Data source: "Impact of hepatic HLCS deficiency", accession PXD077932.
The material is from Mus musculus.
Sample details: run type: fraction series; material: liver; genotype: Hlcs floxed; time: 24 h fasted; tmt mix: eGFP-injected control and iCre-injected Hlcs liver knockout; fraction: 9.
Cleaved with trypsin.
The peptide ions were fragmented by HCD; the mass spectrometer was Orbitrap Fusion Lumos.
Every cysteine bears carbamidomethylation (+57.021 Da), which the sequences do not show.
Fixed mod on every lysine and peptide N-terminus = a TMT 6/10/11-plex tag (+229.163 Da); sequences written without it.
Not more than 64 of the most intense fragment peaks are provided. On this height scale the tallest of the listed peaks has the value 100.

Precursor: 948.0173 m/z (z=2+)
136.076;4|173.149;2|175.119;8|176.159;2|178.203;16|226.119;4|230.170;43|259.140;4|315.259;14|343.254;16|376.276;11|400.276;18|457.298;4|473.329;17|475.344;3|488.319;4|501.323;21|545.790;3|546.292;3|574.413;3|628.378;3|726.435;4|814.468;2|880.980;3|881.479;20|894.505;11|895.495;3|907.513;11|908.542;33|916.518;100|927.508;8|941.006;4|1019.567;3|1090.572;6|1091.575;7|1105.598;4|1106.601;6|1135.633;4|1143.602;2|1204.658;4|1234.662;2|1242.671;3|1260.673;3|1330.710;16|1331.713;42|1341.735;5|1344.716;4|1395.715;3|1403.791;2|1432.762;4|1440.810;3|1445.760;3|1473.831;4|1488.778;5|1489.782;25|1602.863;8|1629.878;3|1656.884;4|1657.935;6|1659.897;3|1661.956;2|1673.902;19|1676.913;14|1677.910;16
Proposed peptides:
* LGTPQSNYLGM[Oxidation]LVTR (99%)
Mods: oxidation on M11; Elemental formula: C80[13C]4H140N21[15N]O25S; Monoisotopic mass: 1894.0185 Da; Intensity explained: 32%; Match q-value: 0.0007; Protein's organism: Mus musculus; Neutral mass: 1894.020 Da; Order not shown by the fragments: P4-Q5, S6-N7, L9-G10, L12-T14
What each peak is: y1 (175.119), y4 (488.319), b1 (343.254), b2 (400.276), b3 (501.323), b5 (726.435), b7 (927.508), b8 (1090.572), b10 (1260.673), y2-NH3 (259.140), y6-CH4SO (628.378), y10-CH4SO (1105.598), y12-CH4SO (1330.710), y14-CH4SO (1488.778), b10-H2O (1242.671), a1 (315.259), a3 (473.329), imm Y (136.076), tag ion (230.170), b8+i (1091.575)